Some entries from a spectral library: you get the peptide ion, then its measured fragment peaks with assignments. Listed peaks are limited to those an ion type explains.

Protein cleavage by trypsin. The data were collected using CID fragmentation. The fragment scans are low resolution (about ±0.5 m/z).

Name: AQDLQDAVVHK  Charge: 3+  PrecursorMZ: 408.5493
200.02 70 (b2)
277.14 51 (y5 2+)
383.13 48 (y3)
384.14 14 (y3 13C)
398.91 67 (y7 2+)
482.35 48 (y4)
512.94 999 (y9 2+)
568.48 265 (y10-NH3 2+)
576.74 66 (y10 2+)
671.09 27 (b6)
Confidence: 99%